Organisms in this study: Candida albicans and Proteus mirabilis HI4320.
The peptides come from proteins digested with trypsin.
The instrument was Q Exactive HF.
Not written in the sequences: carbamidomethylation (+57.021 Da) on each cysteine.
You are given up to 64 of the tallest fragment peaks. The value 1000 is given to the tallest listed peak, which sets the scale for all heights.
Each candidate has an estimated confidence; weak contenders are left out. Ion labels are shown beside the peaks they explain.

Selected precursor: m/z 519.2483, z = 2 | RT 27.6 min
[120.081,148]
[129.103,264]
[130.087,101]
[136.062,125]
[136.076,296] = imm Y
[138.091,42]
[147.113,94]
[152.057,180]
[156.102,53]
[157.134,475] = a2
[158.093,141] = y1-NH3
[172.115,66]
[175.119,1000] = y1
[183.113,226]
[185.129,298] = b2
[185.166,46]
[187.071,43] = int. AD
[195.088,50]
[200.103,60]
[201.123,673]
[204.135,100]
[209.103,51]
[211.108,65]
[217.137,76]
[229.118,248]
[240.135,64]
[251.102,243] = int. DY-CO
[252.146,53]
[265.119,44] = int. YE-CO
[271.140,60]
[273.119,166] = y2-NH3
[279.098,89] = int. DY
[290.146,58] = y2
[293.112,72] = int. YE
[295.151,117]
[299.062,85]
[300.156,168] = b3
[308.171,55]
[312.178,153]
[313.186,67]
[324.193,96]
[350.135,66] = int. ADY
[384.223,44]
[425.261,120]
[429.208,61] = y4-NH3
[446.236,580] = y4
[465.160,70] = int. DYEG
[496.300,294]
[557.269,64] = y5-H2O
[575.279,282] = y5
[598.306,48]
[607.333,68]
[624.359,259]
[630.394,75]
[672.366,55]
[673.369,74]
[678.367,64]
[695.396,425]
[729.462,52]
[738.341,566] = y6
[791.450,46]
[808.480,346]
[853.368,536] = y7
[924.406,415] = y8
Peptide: IADYEGVDR (99%)
Formula: C44H68N12O17 | Calculated monoisotopic mass: 1036.4825 Da | Error: -0.5 ppm | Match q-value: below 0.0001 | Precursor neutral mass: 1036.482 Da